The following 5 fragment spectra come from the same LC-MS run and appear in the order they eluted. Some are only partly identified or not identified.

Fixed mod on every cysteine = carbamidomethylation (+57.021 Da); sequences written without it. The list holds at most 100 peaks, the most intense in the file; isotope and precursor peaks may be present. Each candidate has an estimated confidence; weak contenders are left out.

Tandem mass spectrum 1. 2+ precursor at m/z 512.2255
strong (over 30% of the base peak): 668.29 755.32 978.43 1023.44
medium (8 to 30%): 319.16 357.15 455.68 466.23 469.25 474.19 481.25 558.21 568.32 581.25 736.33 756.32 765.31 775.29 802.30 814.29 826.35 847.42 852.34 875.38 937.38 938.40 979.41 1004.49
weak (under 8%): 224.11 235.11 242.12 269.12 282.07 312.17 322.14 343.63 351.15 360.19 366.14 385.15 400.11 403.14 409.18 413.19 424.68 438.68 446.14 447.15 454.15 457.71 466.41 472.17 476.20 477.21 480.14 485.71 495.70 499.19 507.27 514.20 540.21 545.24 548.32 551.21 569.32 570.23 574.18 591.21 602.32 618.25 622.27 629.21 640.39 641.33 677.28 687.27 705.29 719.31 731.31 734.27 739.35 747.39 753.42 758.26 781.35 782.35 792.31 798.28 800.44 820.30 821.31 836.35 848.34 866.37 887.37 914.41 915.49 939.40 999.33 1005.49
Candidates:
  NT[Dehydrated]ASSDFDGK [85%]
  none of these [15%]
Modified residues: dehydration on T2
Monoisotopic mass: 1022.4305 Da
Error: +5.8 ppm
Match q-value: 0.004
Residues the ladder does not order: N1-T2, G9-K10
Ions assigned: 242.12 T[Dehydrated]AS internal, 269.12 b3, 319.16 y3, 466.23 y4, 540.21 b6-H2O, 558.21 b6, 581.25 y5, 668.29 y6, 677.28 a7, 687.27 b7-H2O, 705.29 b7, 755.32 y7, 756.32 y7 iso1, 792.31 a8, 802.30 b8-H2O, 820.30 b8, 821.31 b8 iso1, 826.35 y8, 1023.44 precursor

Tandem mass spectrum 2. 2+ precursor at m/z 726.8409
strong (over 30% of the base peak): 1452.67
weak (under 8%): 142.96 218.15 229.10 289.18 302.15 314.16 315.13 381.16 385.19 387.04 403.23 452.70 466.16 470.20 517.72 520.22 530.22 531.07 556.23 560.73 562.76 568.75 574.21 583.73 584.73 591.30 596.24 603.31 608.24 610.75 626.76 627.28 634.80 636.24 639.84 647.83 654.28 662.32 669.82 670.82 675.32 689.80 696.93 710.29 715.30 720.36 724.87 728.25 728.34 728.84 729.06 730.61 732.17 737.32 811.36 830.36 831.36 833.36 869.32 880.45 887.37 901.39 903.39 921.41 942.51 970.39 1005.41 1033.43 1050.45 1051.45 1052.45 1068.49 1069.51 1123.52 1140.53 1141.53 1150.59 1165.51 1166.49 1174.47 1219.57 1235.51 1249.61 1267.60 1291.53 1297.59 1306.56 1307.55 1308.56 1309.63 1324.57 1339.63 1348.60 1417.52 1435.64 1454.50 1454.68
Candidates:
  NAQANSEIAENAAK with a sodium ion in place of a proton (+21.982 Da); the site is not settled [40%]
  none of these [60%]
Ions assigned: 218.15 y2, 289.18 y3, 385.19 b4, 403.23 y4, 603.31 y6, 669.82 y13(2+), 903.39 b9-H2O, 921.41 b9, 1033.43 b10-NH3, 1050.45 b10, 1051.45 y10-NH3, 1052.45 y10-NH3 iso1, 1068.49 y10, 1235.51 b12, 1267.60 y12, 1306.56 b13, 1307.55 b13 iso1, 1308.56 b13 iso2, 1452.67 precursor

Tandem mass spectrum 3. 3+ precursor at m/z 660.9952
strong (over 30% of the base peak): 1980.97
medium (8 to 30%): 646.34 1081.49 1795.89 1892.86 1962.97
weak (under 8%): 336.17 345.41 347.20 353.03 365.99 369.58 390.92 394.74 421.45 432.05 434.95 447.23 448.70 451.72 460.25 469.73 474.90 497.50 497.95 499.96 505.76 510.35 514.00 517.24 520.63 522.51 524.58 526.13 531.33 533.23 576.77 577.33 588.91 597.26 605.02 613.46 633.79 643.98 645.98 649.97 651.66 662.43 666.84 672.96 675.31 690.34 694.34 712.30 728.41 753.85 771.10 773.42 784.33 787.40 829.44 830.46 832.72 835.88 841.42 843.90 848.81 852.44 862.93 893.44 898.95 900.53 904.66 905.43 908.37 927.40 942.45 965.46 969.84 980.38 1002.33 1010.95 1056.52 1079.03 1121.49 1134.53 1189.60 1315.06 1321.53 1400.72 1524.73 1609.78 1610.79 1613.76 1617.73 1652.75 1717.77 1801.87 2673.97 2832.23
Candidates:
  GQAISHKEDN[Deamidated]ATLSAYFK [50%]
  none of these [50%]
Ions assigned: 576.77 b11(2+), 675.31 b13-NH3(2+), 694.34 y12(2+), 728.41 y6, 753.85 b15-H2O(2+), 829.44 y7, 835.88 b16-NH3(2+), 862.93 y15(2+), 1081.49 b10, 1134.53 b11-H2O, 1524.73 b15, 1795.89 y16, 1980.97 precursor

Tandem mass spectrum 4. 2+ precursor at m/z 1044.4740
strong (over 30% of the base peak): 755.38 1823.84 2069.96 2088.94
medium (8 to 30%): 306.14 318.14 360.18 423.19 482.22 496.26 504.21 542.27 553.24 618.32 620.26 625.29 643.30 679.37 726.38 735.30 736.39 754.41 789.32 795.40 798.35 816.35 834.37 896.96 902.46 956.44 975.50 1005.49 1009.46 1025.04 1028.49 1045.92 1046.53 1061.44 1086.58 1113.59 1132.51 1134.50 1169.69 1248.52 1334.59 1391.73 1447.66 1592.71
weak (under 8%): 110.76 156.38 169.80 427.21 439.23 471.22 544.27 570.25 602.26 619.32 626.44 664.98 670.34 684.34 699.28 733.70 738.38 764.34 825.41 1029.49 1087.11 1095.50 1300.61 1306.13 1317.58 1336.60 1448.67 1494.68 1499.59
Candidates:
  YTAYAALSN[Deamidated]ACLYEGTYR [98%]
Modified residues: deamidation on N9
Monoisotopic mass: 2086.9306 Da
Error: +1.4 ppm
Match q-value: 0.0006
Residues the ladder does not order: Y1-T2, A3-A5, S8-N9, A10-L12, T16-R18
Ions assigned: 318.14 b3-H2O, 439.23 y3, 496.26 y4, 542.27 a5, 570.25 b5, 625.29 y5, 956.44 b9, 1009.46 b10-H2O, 1132.51 y9, 1300.61 b12, 1334.59 y11, 1447.66 y12, 1448.67 y12 iso1, 1592.71 b14, 1823.84 y16

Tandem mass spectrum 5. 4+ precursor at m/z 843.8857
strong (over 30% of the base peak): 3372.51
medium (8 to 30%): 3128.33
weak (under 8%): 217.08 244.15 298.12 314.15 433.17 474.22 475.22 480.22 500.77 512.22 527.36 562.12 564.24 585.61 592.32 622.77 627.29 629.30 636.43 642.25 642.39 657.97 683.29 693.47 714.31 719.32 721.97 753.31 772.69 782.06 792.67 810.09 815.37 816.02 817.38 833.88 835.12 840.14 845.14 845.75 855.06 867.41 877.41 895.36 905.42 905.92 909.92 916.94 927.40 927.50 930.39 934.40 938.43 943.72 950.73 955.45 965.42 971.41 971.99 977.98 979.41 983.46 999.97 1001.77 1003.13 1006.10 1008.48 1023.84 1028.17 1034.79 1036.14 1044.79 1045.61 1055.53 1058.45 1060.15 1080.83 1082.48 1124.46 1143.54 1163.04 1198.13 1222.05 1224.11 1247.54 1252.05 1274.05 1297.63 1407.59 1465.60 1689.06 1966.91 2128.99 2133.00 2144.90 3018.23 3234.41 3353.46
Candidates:
  HGGDIFSTDQWYGVGTGLTNETAGNNDLGIPK plus a potassium ion in place of a proton (+37.956 Da), site not determined [40%]
  none of these [60%]
Ions assigned: 314.15 b6(2+), 480.22 b5, 527.36 y5, 622.77 b11(2+), 627.29 b6, 642.39 y6, 714.31 b7, 815.37 b8, 817.38 y16-H2O(2+), 905.42 y18(2+), 927.50 y9, 930.39 b9, 983.46 y20(2+), 1058.45 b10, 1222.05 y23(2+), 1407.59 b12, 2128.99 y21, 3372.51 precursor

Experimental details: Source organism: Flavobacterium johnsoniae. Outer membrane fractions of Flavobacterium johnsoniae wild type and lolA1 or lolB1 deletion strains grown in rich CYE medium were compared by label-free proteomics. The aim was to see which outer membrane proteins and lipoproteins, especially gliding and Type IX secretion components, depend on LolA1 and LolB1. Membranes pelleted by ultracentrifugation, inner membrane solubilized with N-lauroylsarcosine; FASP trypsin digestion; nanoElute2 60 min gradient, C18 25 cm column; timsTOF Pro PASEF; PEAKS label-free quantification. The proteins had been digested by trypsin. Instrument of acquisition: timsTOF Pro.